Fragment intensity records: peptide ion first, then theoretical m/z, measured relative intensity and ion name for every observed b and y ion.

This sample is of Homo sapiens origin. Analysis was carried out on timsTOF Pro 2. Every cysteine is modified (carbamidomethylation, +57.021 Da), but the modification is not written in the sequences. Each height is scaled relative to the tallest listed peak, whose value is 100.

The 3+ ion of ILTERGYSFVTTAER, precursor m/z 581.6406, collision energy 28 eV
476.2463 = 49% = y4
577.2940 = 100% = y5
613.3668 = 30% = b5
643.8280 = 69% = y11^2
670.3882 = 32% = b6
676.3624 = 86% = y6
708.3493 = 81% = y12^2
720.3801 = 17% = b13^2
758.8732 = 80% = y13^2
815.4152 = 38% = y14^2
823.4308 = 26% = y7
833.4516 = 38% = b7
910.4629 = 24% = y8
920.4836 = 44% = b8
1067.5520 = 17% = b9
1166.6205 = 70% = b10

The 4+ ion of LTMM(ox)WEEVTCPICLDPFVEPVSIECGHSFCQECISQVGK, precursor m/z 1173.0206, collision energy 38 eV
493.2149 = 65% = b4
518.2933 = 38% = y5
679.2942 = 37% = b5
808.3368 = 54% = b6
937.3794 = 32% = b7
1036.4479 = 85% = b8
1063.4586 = 51% = y18^2
1137.4955 = 28% = b9
1161.5192 = 100% = y20^2
1226.0405 = 45% = y21^2
1275.5747 = 49% = y22^2
1297.5261 = 25% = b10
1349.1089 = 43% = y23^2
1394.5789 = 6% = b11
1397.6353 = 61% = y24^2
1442.6403 = 61% = y12
1455.1488 = 49% = y25^2
1507.6630 = 25% = b12
1511.6908 = 29% = y26^2
1591.7062 = 48% = y27^2

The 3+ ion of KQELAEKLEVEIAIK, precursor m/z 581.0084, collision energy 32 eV
260.1969 = 20% = y2
331.2340 = 25% = y3
386.2034 = 34% = b3
414.2347 = 45% = b7^2
444.3181 = 76% = y4
499.2875 = 13% = b4
521.8290 = 56% = y9^2
535.2980 = 44% = b9^2
570.3246 = 56% = b5
573.3607 = 100% = y5
584.8323 = 40% = b10^2
586.3503 = 40% = y10^2
621.8688 = 45% = y11^2
649.3535 = 58% = b11^2
672.4291 = 32% = y6
678.4109 = 42% = y12^2
699.3672 = 31% = b6
705.8956 = 24% = b12^2
742.9321 = 25% = y13^2
797.9562 = 31% = b14^2
801.4716 = 45% = y7
806.9614 = 41% = y14^2
827.4622 = 45% = b7
914.5557 = 37% = y8
940.5462 = 14% = b8
1042.6506 = 8% = y9
1069.5887 = 31% = b9
1171.6932 = 30% = y10

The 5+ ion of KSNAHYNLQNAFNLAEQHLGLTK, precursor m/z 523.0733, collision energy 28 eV
408.1934 = 57% = b7^2
418.2660 = 38% = y4
464.7354 = 60% = b8^2
498.7773 = 33% = y9^2
528.7647 = 33% = b9^2
531.3501 = 36% = y5
538.2732 = 61% = b5
555.3193 = 54% = y10^2
585.7861 = 100% = b10^2
612.3408 = 33% = y11^2
621.3047 = 53% = b11^2
668.4090 = 35% = y6
685.8750 = 30% = y12^2
694.8389 = 30% = b12^2
701.3365 = 33% = b6
721.3936 = 15% = y13^2
778.4150 = 17% = y14^2
796.4676 = 65% = y7
815.3795 = 36% = b7
925.5101 = 21% = y8
996.5473 = 30% = y9
1056.5221 = 12% = b9
1109.6313 = 29% = y10
1223.6743 = 22% = y11

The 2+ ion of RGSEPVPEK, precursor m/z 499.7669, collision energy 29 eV
276.1554 = 15% = y2
373.2082 = 37% = y3
430.2045 = 18% = b4
527.2573 = 25% = b5
569.3293 = 6% = y5
626.3256 = 100% = b6
842.4254 = 14% = y8
852.4210 = 27% = b8

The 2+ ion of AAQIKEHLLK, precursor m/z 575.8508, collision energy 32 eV
260.1969 = 42% = y2
271.1401 = 100% = b3
384.2242 = 29% = b4
510.3398 = 32% = y4
512.3191 = 48% = b5
639.3824 = 34% = y5
641.3617 = 18% = b6
767.4774 = 52% = y6
778.4206 = 33% = b7
880.5615 = 41% = y7
891.5047 = 49% = b8
1004.5887 = 18% = b9
1008.6201 = 35% = y8

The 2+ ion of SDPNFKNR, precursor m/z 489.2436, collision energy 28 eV
203.0663 = 78% = b2
300.1190 = 25% = b3
417.2568 = 57% = y3
564.3253 = 100% = y4
678.3682 = 54% = y5
689.3253 = 19% = b6
775.4210 = 50% = y6

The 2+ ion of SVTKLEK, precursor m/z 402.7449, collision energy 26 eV
276.1554 = 23% = y2
389.2395 = 72% = y3
517.3344 = 17% = y4
618.3821 = 100% = y5
658.3770 = 28% = b6
717.4505 = 5% = y6

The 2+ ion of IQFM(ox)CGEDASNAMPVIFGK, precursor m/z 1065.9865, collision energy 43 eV
351.2027 = 73% = y3
389.2183 = 54% = b3
464.2867 = 99% = y4
536.2537 = 99% = b4
660.4079 = 79% = y6
753.3058 = 58% = b6
791.4484 = 42% = y7
882.3484 = 43% = b7
997.3754 = 47% = b8
1063.5604 = 50% = y10
1068.4125 = 83% = b9
1134.5975 = 38% = y11
1249.6245 = 100% = y12
1340.5245 = 43% = b12
1378.6671 = 47% = y13
1435.6886 = 34% = y14
1471.5651 = 36% = b13
1595.7192 = 37% = y15

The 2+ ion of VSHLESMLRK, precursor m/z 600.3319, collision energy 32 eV
303.2139 = 15% = y2
324.1666 = 23% = b3
416.2980 = 23% = y3
437.2507 = 21% = b4
547.3384 = 49% = y4
566.2933 = 26% = b5
634.3705 = 58% = y5
763.4131 = 100% = y6
784.3658 = 34% = b7
876.4971 = 73% = y7
1013.5561 = 14% = y8
1053.5510 = 31% = b9
1100.5881 = 10% = y9

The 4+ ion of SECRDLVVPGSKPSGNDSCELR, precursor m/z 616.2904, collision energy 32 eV
377.1125 = 65% = b3
417.2456 = 67% = y3
631.7933 = 67% = y11^2
648.2406 = 79% = b5
664.3083 = 51% = y5
752.3464 = 85% = y14^2
761.3246 = 85% = b6
779.3352 = 67% = y6
801.8807 = 100% = y15^2
860.3931 = 99% = b7
959.4615 = 72% = b8
1134.4844 = 49% = y10
1262.5793 = 68% = y11

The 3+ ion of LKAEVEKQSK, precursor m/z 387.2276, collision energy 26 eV
313.2234 = 54% = b3
362.2034 = 51% = y3
442.2660 = 39% = b4
459.7482 = 66% = y8^2
490.2984 = 100% = y4
523.7957 = 38% = y9^2
619.3409 = 34% = y5
718.4094 = 43% = y6
847.4520 = 68% = y7
918.4891 = 39% = y8